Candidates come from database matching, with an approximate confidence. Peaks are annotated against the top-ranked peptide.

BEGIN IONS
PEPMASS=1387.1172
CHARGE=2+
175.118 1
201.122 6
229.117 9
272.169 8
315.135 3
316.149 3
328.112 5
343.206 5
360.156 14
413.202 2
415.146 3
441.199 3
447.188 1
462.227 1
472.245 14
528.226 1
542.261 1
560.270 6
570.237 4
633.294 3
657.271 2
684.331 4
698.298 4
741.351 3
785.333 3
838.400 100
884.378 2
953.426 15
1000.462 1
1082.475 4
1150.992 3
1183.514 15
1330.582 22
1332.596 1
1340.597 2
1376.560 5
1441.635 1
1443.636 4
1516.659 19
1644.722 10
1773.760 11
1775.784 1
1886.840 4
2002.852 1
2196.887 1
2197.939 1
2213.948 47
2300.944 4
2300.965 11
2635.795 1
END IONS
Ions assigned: 175.118 y1, 272.169 y2, 343.206 y3, 472.245 y4, 684.331 y6, 741.351 y7, 838.400 y8, 953.426 y9, 1082.475 y10, 1183.514 y11, 1330.582 y12, 1516.659 y13, 1644.722 y14, 1773.760 y15, 1886.840 y16, 2213.948 y19, 2300.965 y20, 1150.992 y20 2+, 229.117 b2, 360.156 b3, 560.270 b5, 1000.462 b9, 1443.636 b12, 542.261 b5-H2O, 201.122 a2, 328.112 PDD internal, 413.202 LSPD internal, 415.146 SPDD internal, 570.237 PDDIE internal, 698.298 PDDIEQ internal
Peptide candidates:
#1 DLMLSPDDIEQWFTEDPGPDEAPR | 99%
Modifications: none
Formula: C121H177N29O44S
Monoisotopic mass: 2772.2225 Da
Mass error: -1.0 ppm
Explained intensity: 90%
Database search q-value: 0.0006
Protein's organism: Homo sapiens
Precursor neutral mass: 2772.220 Da

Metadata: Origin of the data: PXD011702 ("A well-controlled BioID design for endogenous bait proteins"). Species: Homo sapiens. The study develops a BioID proximity-labelling design for endogenous p53 in which a T2A-BirA* module is knocked into the TP53 locus and a base editor converts T2A cleavage into a p53-BirA* fusion, giving isogenic control and bait populations. Endogenous-design samples are compared with forced overexpression of p53-BirA* and parental controls by label-free quantification after doxorubicin treatment, in biological triplicate. The sample: strain: HCT116; material: cells; treatment: doxorubicin and biotin; dose: doxorubicin 1 µM; biotin 50 µM; time: 24 h; medium: McCoy's 5A with dialyzed FBS; extract: streptavidin enrichment of biotinylated proteins. For digestion, trypsin was used. The instrument was Q Exactive. Peaks come from MaxQuant's processed lists, in which most multiply charged fragments are given as 1+.